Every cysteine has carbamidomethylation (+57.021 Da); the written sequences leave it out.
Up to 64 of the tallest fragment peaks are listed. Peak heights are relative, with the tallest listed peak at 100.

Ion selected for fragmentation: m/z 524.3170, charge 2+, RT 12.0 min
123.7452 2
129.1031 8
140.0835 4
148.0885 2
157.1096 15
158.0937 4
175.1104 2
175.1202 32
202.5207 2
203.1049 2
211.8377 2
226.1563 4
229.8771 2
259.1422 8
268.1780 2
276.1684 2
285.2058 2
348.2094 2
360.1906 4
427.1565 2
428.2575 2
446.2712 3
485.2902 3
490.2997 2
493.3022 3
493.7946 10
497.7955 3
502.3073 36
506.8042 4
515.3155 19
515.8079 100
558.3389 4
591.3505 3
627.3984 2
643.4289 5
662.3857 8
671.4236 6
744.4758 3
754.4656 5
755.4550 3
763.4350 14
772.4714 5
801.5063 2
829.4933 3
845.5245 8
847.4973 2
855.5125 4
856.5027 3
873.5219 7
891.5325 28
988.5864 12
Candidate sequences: {"RKTATITTR": "99%"}
PTMs: none; Precursor mass error: -0.2 ppm; Share of listed intensity explained: 73%; Precursor neutral mass: 1046.619 Da; Stretches of unproven order: none
Assignments: y1 at 175.12; y2 at 276.17; y4 at 490.30; y5 at 591.35; y6 at 662.39; y7 at 763.44; y8 at 891.53; y8++ at 446.27; b2 at 285.21; b5 at 558.34; b6 at 671.42; b7 at 772.47; b8 at 873.52; y1-H2O at 157.11; y1-NH3 at 158.09; y2-NH3 at 259.14; y3-NH3 at 360.19; b2-NH3 at 268.18; b7-H2O at 754.47; b8-H2O at 855.51; b8-H2O++ at 428.26; a6 at 643.43; a7 at 744.48; a8 at 845.52; precursor-H2O++ at 515.32; precursor-NH3++ at 515.81; int. TT-CO at 175.11; int. TT at 203.10

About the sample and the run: Digestion: trypsin. Acquisition: HCD on Orbitrap Exploris 480.